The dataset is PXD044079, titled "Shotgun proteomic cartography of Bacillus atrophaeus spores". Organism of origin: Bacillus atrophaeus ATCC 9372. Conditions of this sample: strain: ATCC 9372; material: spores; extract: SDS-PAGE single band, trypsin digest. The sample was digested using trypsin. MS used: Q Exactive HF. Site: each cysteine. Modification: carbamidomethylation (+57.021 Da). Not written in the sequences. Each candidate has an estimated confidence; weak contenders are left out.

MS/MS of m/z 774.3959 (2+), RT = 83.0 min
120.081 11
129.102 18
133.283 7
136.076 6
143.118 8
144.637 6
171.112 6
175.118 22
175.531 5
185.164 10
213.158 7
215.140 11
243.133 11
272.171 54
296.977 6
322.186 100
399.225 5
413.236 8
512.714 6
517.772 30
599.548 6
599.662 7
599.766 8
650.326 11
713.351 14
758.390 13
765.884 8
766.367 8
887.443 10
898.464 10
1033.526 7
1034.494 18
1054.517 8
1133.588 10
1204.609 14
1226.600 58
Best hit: AVEVDLRDGVGDFR, 0.90
Explained intensity: 49%; Cleavages seen: 6 of 13; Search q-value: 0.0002; From protein: CsbB (BATR1942_01865, A0ABN3Z5Z7); Location: 146-159; Protein's organism: Bacillus atrophaeus; Precursor neutral mass: 1546.777 Da
Annotated peaks:
- 322.186: y2
- 1226.600: b12
- 517.772: y9(2+)
- 175.118: y1
- 650.326: y6
- 120.081: immonium F
- 898.464: b8
- 765.884: parent-NH3(2+)
- 143.118: a2
- 171.112: b2
- 399.225: b4